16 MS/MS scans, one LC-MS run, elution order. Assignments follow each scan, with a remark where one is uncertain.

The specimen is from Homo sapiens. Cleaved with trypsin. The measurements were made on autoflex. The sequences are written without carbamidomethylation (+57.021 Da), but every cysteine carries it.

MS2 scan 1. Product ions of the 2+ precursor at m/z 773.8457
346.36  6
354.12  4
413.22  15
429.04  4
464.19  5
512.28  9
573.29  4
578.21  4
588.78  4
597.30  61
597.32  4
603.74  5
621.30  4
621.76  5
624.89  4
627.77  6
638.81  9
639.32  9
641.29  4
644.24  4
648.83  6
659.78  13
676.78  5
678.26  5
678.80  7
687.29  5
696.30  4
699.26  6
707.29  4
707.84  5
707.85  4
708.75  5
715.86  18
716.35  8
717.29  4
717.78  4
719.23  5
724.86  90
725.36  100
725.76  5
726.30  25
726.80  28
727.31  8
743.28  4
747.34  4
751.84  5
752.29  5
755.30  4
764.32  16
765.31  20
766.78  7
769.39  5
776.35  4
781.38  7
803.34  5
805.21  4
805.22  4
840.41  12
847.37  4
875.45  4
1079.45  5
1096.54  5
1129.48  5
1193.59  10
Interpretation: TAT[Phospho]PQQAQEVHEK
P(correct): 70%
Runners-up: T[Phospho]ATPQQAQEVHEK [25%]
Assignments (first sequence):
| m/z | ion |
|---|---|
| 413.22 | y3+ |
| 512.28 | y4+ |
| 588.78 | y10-NH3++ |
| 597.30 | y10++ |
| 627.77 | b11-NH3++ |
| 638.81 | y11-H3PO4++ |
| 678.80 | y11-H2O++ |
| 724.86 | p-H3PO4++ |
| 725.36 | p-H3PO4++ iso1 |
| 769.39 | y6+ |
| 840.41 | y7+ |
| 1096.54 | y9+ |
| 1193.59 | y10+ |

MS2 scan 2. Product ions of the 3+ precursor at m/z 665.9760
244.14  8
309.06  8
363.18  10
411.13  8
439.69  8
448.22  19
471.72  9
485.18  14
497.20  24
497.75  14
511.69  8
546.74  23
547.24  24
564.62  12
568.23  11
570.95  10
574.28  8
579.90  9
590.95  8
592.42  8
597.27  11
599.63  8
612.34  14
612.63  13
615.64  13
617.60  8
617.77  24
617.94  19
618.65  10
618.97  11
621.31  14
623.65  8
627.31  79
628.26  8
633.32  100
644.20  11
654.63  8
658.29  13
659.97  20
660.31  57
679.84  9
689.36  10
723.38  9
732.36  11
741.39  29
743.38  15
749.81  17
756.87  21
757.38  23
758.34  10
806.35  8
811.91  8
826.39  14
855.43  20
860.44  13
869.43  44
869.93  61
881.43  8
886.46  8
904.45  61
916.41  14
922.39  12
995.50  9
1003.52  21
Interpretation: TSS[Phospho]KHKEDVYENLHTK
P(correct): 80%
Runners-up: TS[Phospho]SKHKEDVYENLHTK [15%]; T[Phospho]SSKHKEDVYENLHTK [5%]
Assignments (first sequence):
| m/z | ion |
|---|---|
| 439.69 | b7++ |
| 448.22 | b8-H3PO4++ |
| 497.20 | b8++ |
| 497.75 | b9-H3PO4++ |
| 546.74 | b9++ |
| 547.24 | b9++ iso1 |
| 612.34 | y5+ |
| 628.26 | b10++ |
| 633.32 | p-H3PO4+++ |
| 659.97 | p-H2O+++ |
| 660.31 | p-NH3+++ |
| 679.84 | y11-NH3++ |
| 723.38 | y6-H2O+ |
| 741.39 | y6+ |
| 749.81 | b12++ |
| 756.87 | y12++ |
| 757.38 | b13-H3PO4++ |
| 806.35 | b13++ |
| 811.91 | y13-H2O++ |
| 855.43 | y14-H3PO4++ |
| 904.45 | y7+ |
| 916.41 | b15-H2O++ |
| 1003.52 | y8+ |

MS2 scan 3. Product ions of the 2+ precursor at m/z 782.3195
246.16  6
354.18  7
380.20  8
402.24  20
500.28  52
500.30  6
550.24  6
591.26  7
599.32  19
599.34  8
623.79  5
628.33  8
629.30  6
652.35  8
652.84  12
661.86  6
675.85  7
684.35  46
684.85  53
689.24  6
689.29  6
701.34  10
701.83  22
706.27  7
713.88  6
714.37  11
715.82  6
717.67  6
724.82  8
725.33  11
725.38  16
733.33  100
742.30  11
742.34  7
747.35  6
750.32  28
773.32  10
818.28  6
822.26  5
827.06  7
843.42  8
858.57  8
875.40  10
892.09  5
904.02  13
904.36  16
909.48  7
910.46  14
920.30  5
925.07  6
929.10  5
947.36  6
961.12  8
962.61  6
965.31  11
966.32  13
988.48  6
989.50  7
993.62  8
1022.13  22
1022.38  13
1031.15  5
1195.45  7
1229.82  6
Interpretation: RAS[Phospho]T[Phospho]IEM[Oxidation]PQQAR
P(correct): 90%
Runners-up: none found
Assignments:
| m/z | ion |
|---|---|
| 246.16 | y2+ |
| 354.18 | int(PQQ) |
| 591.26 | b5-H3PO4+ |
| 599.32 | y5+ |
| 689.24 | b5+ |
| 733.33 | p-H3PO4++ |
| 750.32 | p-CH4SO++ |
| 773.32 | p-H2O++ |
| 818.28 | b6+ |
| 875.40 | y7+ |
| 965.31 | b7+ |
| 966.32 | b7+ iso1 |
| 988.48 | y8+ |

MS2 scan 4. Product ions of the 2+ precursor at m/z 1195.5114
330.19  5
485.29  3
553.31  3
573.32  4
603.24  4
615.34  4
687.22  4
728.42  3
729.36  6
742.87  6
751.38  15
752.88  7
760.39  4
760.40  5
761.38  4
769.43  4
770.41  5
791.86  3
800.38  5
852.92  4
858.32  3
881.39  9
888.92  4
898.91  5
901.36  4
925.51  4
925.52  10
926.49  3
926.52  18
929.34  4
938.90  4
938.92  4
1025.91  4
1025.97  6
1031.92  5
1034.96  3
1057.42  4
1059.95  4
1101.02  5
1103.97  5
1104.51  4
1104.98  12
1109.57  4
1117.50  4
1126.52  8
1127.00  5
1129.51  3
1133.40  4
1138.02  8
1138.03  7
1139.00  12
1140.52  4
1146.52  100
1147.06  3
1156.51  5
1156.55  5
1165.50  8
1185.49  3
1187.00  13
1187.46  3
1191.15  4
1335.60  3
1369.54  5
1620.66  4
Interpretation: LEASDCDHQQNS[Phospho]PTLERPGR
P(correct): 55%
Runners-up: none found
Assignments:
| m/z | ion |
|---|---|
| 485.29 | y4+ |
| 751.38 | y13-H3PO4++ |
| 791.86 | y13-NH3++ |
| 800.38 | y13++ |
| 888.92 | y15-H3PO4++ |
| 925.52 | y8+ |
| 1146.52 | p-H3PO4++ |
| 1187.00 | p-NH3++ |

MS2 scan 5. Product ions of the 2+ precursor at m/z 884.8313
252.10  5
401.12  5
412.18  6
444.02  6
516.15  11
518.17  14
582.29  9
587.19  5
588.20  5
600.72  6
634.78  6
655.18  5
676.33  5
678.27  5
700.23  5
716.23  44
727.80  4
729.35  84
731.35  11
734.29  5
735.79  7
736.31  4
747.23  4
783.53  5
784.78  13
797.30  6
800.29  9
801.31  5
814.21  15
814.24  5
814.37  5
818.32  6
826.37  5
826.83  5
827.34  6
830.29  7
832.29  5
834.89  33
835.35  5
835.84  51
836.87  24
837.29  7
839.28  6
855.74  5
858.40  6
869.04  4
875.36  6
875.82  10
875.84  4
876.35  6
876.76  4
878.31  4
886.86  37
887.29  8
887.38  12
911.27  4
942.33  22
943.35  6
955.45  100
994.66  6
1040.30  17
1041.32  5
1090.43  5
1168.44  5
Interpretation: AEDSDS[Phospho]EPEPEDNVR
P(correct): 85%
Runners-up: AEDS[Phospho]DSEPEPEDNVR [10%]
Assignments (first sequence):
| m/z | ion |
|---|---|
| 518.17 | b5+ |
| 587.19 | b6-H3PO4+ |
| 634.78 | y11-H3PO4++ |
| 716.23 | b7-H3PO4+ |
| 729.35 | y6+ |
| 735.79 | y13-H3PO4++ |
| 784.78 | y13++ |
| 814.21 | b7+ |
| 835.84 | p-H3PO4++ |
| 858.40 | y7+ |
| 875.82 | p-H2O++ |
| 911.27 | b8+ |
| 942.33 | b9-H3PO4+ |
| 955.45 | y8+ |
| 1040.30 | b9+ |
| 1168.44 | b11-H3PO4+ |

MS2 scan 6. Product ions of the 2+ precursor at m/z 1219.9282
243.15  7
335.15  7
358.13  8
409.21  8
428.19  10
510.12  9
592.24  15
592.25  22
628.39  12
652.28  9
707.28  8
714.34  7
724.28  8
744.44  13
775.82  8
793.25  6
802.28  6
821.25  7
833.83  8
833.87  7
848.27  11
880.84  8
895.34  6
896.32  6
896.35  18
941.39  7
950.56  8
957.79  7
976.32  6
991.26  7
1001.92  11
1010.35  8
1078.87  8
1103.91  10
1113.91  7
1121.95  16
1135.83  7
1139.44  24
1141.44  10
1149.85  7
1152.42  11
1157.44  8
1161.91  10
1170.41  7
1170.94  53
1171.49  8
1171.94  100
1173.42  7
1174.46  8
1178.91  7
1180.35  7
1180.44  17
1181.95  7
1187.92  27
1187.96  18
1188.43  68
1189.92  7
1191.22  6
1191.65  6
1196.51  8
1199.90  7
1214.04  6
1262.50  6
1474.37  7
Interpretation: YYM[Oxidation]SDDISRDS[Phospho]DGMDEQCR
P(correct): 85%
Runners-up: none found
Assignments:
| m/z | ion |
|---|---|
| 335.15 | y2+ |
| 592.25 | y4+ |
| 707.28 | y5+ |
| 775.82 | y13-H3PO4++ |
| 895.34 | y7+ |
| 1010.35 | y8+ |
| 1170.94 | p-H3PO4++ |
| 1262.50 | b10+ |

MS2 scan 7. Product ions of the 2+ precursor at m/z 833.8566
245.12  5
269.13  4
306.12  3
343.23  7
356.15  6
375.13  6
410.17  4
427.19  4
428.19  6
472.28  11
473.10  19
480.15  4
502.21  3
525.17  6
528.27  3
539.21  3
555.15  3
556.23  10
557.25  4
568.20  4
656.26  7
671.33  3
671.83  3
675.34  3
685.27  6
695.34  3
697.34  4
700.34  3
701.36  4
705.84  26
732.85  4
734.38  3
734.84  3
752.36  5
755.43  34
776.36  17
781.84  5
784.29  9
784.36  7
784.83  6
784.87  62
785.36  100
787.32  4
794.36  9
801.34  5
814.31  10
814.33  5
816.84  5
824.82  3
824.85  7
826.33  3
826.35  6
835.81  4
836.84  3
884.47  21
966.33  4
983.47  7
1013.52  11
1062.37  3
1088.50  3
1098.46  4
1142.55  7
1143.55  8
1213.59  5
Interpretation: SAS[Phospho]QAEEEPSVEPVK
P(correct): 70%
Runners-up: S[Phospho]ASQAEEEPSVEPVK [30%]
Assignments (first sequence):
| m/z | ion |
|---|---|
| 343.23 | y3+ |
| 356.15 | b4-H3PO4+ |
| 427.19 | b5-H3PO4+ |
| 472.28 | y4+ |
| 525.17 | b5+ |
| 556.23 | b6-H3PO4+ |
| 671.33 | y12++ |
| 671.83 | y12++ iso1 |
| 685.27 | b7-H3PO4+ |
| 705.84 | y13-H3PO4++ |
| 755.43 | y7+ |
| 781.84 | y14-NH3++ |
| 784.87 | p-H3PO4++ |
| 814.31 | b8-H3PO4+ |
| 824.85 | p-H2O++ |
| 884.47 | y8+ |
| 1013.52 | y9+ |
| 1142.55 | y10+ |
| 1143.55 | y10+ iso1 |
| 1213.59 | y11+ |

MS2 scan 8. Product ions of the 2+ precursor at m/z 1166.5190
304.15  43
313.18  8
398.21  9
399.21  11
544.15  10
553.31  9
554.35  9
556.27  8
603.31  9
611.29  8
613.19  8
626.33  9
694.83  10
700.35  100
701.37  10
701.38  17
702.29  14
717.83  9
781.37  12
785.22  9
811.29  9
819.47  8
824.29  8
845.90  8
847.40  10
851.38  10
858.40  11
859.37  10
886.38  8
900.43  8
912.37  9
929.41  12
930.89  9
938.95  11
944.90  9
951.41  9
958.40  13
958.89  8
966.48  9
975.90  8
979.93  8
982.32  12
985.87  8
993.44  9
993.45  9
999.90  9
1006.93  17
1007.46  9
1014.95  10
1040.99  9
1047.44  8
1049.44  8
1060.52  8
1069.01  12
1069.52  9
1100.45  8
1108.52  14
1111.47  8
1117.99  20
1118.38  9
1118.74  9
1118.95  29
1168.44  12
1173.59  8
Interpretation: APAPSKPGESQES[Phospho]QGTPGELPST
P(correct): 35%
Runners-up: APAPSKPGES[Phospho]QESQGTPGELPST [15%]; APAPSKPGESQESQGT[Phospho]PGELPST [10%]
Assignments (first sequence):
| m/z | ion |
|---|---|
| 304.15 | y3+ |
| 603.31 | y6+ |
| 700.35 | y7+ |
| 858.40 | y9+ |
| 958.40 | b19++ |
| 1014.95 | b20++ |

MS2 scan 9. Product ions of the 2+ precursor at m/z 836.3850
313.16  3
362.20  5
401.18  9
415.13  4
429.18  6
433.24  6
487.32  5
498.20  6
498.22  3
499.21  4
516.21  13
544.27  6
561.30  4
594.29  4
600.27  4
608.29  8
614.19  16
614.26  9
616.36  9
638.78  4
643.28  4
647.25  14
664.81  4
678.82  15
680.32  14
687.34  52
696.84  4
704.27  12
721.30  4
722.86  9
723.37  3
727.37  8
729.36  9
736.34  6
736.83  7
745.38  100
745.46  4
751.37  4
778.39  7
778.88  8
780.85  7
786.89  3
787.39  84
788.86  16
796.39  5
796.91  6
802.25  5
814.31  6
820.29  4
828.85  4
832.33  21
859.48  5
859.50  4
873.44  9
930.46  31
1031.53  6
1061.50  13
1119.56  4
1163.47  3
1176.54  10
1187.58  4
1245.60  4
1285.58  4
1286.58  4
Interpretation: TVWS[Phospho]SGDDKEQLVK
P(correct): 75%
Runners-up: TVWSS[Phospho]GDDKEQLVK [25%]
Assignments (first sequence):
| m/z | ion |
|---|---|
| 487.32 | y4+ |
| 594.29 | y11-H3PO4++ |
| 600.27 | b6-H3PO4+ |
| 616.36 | y5+ |
| 643.28 | y11++ |
| 664.81 | b12-H3PO4++ |
| 687.34 | y12-H3PO4++ |
| 736.34 | y12++ |
| 787.39 | p-H3PO4++ |
| 859.48 | y7+ |
| 1031.53 | y9+ |
| 1187.58 | y11-H3PO4+ |
| 1285.58 | y11+ |
| 1286.58 | y11+ iso1 |

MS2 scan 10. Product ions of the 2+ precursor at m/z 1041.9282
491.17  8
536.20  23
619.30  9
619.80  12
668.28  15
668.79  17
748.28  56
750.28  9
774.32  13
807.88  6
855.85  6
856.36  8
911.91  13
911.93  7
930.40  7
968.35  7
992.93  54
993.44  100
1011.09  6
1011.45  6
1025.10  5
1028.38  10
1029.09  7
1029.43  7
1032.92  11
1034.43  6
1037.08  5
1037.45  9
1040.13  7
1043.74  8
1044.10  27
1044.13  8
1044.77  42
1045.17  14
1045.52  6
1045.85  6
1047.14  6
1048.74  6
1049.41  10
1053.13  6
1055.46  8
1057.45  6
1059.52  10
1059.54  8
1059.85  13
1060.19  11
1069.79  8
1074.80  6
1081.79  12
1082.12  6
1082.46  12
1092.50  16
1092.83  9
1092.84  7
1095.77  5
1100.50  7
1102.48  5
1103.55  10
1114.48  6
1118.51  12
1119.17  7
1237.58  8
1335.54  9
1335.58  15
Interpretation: GAEDYPDPPIPHS[Phospho]YSSDR
P(correct): 25%
Runners-up: GAEDYPDPPIPHSYSS[Phospho]DR [20%]; GAEDYPDPPIPHSYS[Phospho]SDR [15%]
Assignments (first sequence):
| m/z | ion |
|---|---|
| 491.17 | int(DYPD) |
| 536.20 | b5+ |
| 619.30 | y11-H3PO4++ |
| 668.28 | y11++ |
| 668.79 | y11++ iso1 |
| 748.28 | b7+ |
| 774.32 | y13++ |
| 855.85 | y14++ |
| 856.36 | y14++ iso1 |
| 930.40 | y8-H3PO4+ |
| 992.93 | p-H3PO4++ |
| 993.44 | p-H3PO4++ iso1 |
| 1028.38 | y8+ |
| 1032.92 | p-H2O++ |
| 1037.45 | b10-H2O+ |
| 1055.46 | b10+ |
| 1237.58 | y11-H3PO4+ |
| 1335.58 | y11+ |

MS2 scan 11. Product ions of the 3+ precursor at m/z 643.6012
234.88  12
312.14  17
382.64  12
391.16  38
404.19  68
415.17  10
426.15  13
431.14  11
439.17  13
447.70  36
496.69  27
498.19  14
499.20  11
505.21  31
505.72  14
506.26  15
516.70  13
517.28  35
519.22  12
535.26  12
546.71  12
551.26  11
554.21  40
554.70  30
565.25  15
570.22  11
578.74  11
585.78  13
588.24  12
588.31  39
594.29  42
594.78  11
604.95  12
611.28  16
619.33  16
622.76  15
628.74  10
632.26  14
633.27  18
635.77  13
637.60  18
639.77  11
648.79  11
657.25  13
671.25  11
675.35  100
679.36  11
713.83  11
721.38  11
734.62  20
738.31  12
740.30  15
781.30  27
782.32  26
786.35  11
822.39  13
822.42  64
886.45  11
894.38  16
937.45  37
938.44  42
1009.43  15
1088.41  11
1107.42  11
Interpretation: S[Phospho]HKDDSELDFSALCPK
P(correct): 90%
Runners-up: SHKDDS[Phospho]ELDFSALCPK [5%]
Assignments (first sequence):
| m/z | ion |
|---|---|
| 391.16 | b7-H3PO4++ |
| 404.19 | y3+ |
| 431.14 | b7-H2O++ |
| 447.70 | b8-H3PO4++ |
| 496.69 | b8++ |
| 505.21 | b9-H3PO4++ |
| 517.28 | y4+ |
| 554.21 | b9++ |
| 565.25 | b5-H3PO4+ |
| 578.74 | b10-H3PO4++ |
| 588.31 | y5+ |
| 637.60 | p-H2O+++ |
| 671.25 | b11++ |
| 675.35 | y6+ |
| 740.30 | y13-NH3++ |
| 781.30 | b7-H3PO4+ |
| 822.42 | y7+ |
| 894.38 | b8-H3PO4+ |
| 937.45 | y8+ |
| 938.44 | y8+ iso1 |
| 1009.43 | b9-H3PO4+ |
| 1107.42 | b9+ |

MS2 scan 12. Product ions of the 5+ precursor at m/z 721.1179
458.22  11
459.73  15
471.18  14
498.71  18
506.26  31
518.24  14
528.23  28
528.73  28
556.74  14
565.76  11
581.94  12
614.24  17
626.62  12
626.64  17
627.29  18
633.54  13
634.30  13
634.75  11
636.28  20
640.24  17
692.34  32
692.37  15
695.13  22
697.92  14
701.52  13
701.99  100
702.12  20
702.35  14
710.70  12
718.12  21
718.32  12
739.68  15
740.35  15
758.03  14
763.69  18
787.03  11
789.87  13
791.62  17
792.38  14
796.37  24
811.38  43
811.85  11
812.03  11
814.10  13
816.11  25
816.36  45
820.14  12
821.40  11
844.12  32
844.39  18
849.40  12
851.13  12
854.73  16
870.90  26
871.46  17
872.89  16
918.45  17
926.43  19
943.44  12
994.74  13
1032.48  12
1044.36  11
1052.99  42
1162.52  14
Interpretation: NNLDRNS[Phospho]FEGSAIPEHPEFSTFNPESVHGHR
P(correct): 80%
Runners-up: NNLDRNSFEGS[Phospho]AIPEHPEFSTFNPESVHGHR [5%]
Assignments (first sequence):
| m/z | ion |
|---|---|
| 459.73 | y8++ |
| 506.26 | y4+ |
| 614.24 | b10++ |
| 626.62 | y16+++ |
| 692.37 | y6+ |
| 701.52 | p-H3PO4^5 |
| 701.99 | y18+++ |
| 739.68 | y19+++ |
| 792.38 | y21+++ |
| 796.37 | b7-H3PO4+ |
| 811.38 | y22+++ |
| 821.40 | y7+ |
| 870.90 | y15++ |
| 918.45 | y8+ |
| 943.44 | b8-H3PO4+ |
| 1032.48 | y9+ |
| 1162.52 | y10-NH3+ |

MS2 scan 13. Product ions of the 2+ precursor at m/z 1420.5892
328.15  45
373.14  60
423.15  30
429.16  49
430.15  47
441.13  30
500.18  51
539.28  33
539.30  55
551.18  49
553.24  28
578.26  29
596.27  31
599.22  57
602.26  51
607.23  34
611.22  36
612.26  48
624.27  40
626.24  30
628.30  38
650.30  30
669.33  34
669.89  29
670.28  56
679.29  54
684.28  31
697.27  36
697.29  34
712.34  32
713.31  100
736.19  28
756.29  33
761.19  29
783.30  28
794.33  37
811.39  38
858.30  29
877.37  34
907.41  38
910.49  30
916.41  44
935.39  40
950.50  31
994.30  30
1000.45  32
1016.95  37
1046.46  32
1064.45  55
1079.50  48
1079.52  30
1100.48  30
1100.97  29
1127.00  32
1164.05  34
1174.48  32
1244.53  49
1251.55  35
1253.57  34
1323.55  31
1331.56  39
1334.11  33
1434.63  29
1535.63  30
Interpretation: NEETPAAPTPAGATGGS[Phospho]SAWLDSSSENR
P(correct): 70%
Runners-up: NEETPAAPTPAGATGGSS[Phospho]AWLDSSSENR [15%]
Assignments (first sequence):
| m/z | ion |
|---|---|
| 373.14 | b3+ |
| 624.27 | b6-H2O+ |
| 679.29 | y6+ |
| 713.31 | b7+ |
| 794.33 | y7+ |
| 907.41 | y8+ |
| 916.41 | y19-H3PO4++ |
| 1064.45 | y21++ |
| 1079.50 | b11+ |
| 1127.00 | y23-NH3++ |
| 1251.55 | y11+ |
| 1434.63 | y14-H3PO4+ |

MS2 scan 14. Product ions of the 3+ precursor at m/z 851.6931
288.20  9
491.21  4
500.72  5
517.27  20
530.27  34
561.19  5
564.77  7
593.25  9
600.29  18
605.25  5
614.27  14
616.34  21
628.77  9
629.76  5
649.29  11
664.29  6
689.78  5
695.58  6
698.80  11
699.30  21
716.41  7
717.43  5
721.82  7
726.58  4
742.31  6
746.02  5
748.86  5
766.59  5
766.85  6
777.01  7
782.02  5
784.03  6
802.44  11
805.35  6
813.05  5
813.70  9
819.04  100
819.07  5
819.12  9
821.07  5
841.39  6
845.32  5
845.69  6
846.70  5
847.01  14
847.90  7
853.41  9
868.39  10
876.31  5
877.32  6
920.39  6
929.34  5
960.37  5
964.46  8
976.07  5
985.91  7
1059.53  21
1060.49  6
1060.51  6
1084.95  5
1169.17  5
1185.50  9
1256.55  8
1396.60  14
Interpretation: KPPAACAGDMADAAS[Phospho]PCSVVNDLR
P(correct): 90%
Runners-up: none found
Assignments:
| m/z | ion |
|---|---|
| 288.20 | y2+ |
| 491.21 | b10-H2O++ |
| 517.27 | y4+ |
| 530.27 | y9++ |
| 564.77 | y10-H3PO4++ |
| 593.25 | b12++ |
| 600.29 | y11-H3PO4++ |
| 605.25 | y10-NH3++ |
| 616.34 | y5+ |
| 628.77 | b13++ |
| 649.29 | y11++ |
| 664.29 | b14++ |
| 698.80 | b15-H3PO4++ |
| 742.31 | y13++ |
| 802.44 | y7+ |
| 819.04 | p-H3PO4+++ |
| 845.69 | p-H2O+++ |
| 868.39 | b9+ |
| 920.39 | b19-H3PO4++ |
| 960.37 | b19-H2O++ |
| 1059.53 | y9+ |
| 1185.50 | b12+ |
| 1256.55 | b13+ |
| 1396.60 | b15-H3PO4+ |

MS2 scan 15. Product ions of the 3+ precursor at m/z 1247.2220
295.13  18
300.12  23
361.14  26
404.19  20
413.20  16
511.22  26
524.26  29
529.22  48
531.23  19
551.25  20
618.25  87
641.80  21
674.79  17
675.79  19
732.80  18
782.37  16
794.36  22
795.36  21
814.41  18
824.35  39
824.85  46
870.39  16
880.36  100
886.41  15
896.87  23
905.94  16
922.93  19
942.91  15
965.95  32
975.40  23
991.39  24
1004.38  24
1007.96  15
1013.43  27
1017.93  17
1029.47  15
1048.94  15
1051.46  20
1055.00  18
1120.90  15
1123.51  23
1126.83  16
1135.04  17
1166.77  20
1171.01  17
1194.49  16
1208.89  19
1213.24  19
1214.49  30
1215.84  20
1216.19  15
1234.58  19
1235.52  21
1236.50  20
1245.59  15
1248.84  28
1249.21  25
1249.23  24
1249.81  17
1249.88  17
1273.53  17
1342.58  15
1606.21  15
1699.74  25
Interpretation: ESQPSPPAQEAGYSTLAQSYPSDLPEEPSS[Phospho]PQER
P(correct): 75%
Runners-up: ESQPSPPAQEAGYSTLAQSYPSDLPEEPS[Phospho]SPQER [10%]
Assignments (first sequence):
| m/z | ion |
|---|---|
| 413.20 | int(PSDL) |
| 511.22 | b5-H2O+ |
| 529.22 | b5+ |
| 618.25 | y10++ |
| 674.79 | y11++ |
| 782.37 | y7-H3PO4+ |
| 794.36 | b8+ |
| 824.35 | y14++ |
| 824.85 | y14++ iso1 |
| 880.36 | y7+ |
| 896.87 | y15-H2O++ |
| 991.39 | y8-H2O+ |
| 1013.43 | y17++ |
| 1048.94 | y18++ |
| 1051.46 | b10+ |
| 1342.58 | b13+ |
| 1606.21 | y29++ |

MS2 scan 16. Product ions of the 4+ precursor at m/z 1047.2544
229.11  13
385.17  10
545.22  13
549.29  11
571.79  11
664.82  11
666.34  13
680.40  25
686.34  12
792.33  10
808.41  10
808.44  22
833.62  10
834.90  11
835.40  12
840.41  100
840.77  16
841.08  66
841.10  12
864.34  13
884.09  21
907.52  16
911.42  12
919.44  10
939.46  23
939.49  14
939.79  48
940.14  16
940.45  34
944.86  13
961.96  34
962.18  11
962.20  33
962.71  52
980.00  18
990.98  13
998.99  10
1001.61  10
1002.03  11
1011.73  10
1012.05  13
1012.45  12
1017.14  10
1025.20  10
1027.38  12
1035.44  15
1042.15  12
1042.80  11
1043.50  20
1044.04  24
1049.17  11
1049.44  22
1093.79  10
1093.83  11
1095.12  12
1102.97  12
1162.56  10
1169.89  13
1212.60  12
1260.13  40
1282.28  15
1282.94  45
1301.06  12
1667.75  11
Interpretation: EVLPGALQVCSSEPAEPPGTPPASHSHLDAAPLPTVVY[Phospho]SK
P(correct): 40%
Runners-up: EVLPGALQVCSSEPAEPPGT[Phospho]PPASHSHLDAAPLPTVVYSK [15%]
Assignments (first sequence):
| m/z | ion |
|---|---|
| 229.11 | b2+ |
| 385.17 | int(SEPA) |
| 549.29 | b6-H2O+ |
| 680.40 | b7+ |
| 808.44 | b8+ |
| 840.41 | y24+++ |
| 907.52 | b9+ |
| 939.46 | y27+++ |
| 939.79 | y27+++ iso1 |
| 961.96 | y37++++ |
| 962.20 | y37++++ iso1 |
| 1093.83 | y31+++ |
| 1260.13 | y24++ |
| 1282.28 | y37+++ |
| 1667.75 | b16+ |